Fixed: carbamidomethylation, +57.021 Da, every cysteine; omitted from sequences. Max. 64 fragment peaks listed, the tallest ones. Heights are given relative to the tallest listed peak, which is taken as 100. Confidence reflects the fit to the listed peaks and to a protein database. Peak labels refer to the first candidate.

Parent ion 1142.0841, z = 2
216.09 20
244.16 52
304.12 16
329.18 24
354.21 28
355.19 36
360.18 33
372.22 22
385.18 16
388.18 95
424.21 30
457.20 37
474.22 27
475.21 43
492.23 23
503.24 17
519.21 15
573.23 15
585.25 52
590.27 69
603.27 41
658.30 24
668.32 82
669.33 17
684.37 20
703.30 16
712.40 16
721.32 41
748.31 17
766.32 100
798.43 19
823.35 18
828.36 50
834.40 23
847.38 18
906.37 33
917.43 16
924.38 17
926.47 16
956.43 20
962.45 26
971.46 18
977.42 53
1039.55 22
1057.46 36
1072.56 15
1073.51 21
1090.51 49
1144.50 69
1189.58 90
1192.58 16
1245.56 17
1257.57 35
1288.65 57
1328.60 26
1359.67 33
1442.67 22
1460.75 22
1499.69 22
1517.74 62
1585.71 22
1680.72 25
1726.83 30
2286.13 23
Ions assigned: 244.16 [y2], 372.22 [y3], 503.24 [y4], 590.27 [y5], 721.32 [y6], 834.40 [y7], 962.45 [y8], 1090.51 [y9], 1189.58 [y10], 1288.65 [y11], 1359.67 [y12], 1460.75 [y13], 1517.74 [y14], 1680.72 [y15], 388.18 [b3], 475.21 [b4], 603.27 [b5], 766.32 [b6], 823.35 [b7], 924.38 [b8], 354.21 [y3-H2O], 355.19 [y3-NH3], 573.23 [y5-NH3], 703.30 [y6-H2O], 1072.56 [y9-H2O], 1073.51 [y9-NH3], 1442.67 [y13-H2O], 1499.69 [y14-H2O], 457.20 [b4-H2O], 585.25 [b5-H2O], 748.31 [b6-H2O], 906.37 [b8-H2O], 977.42 [b9-H2O], 360.18 [a3]
Putative peptide: (pyro)-QYISQYGTAVVQQLMSMQPK (confidence 99%)
Modified residues: cyclisation to pyroglutamate on the N-terminus | Chemical formula: C101H159N25O31S2 | Calculated mass: 2282.1075 Da | Mass error: +20.2 ppm | Matched intensity: 62% | Bond coverage: 16 of 19 | From protein: Prosaposin (PSAP, A0A671YST3) | Organism: Sparus aurata | Observed mass: 2282.154 Da | Order not fixed by the main ion series: Q1-I3, P19-K20

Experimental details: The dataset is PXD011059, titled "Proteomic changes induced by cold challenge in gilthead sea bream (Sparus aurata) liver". Species sampled: Sparus aurata. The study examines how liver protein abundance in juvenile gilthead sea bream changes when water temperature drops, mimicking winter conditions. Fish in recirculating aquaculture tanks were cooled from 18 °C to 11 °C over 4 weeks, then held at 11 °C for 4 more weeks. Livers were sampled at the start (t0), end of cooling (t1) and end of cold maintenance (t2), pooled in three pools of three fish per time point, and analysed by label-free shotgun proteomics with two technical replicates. Recorded for this sample: material: liver (pool of three fish); time: t0 (start, 18 °C); medium: experimental feed formulation; setting: recirculating aquaculture system tanks; extract: urea/thiourea/CHAPS protein extract, filter-aided tryptic digest. The enzyme used for digestion was trypsin. The experiment used Q-Tof Ultima as its mass spectrometer. Fragment m/z values are accurate only to about 0.5.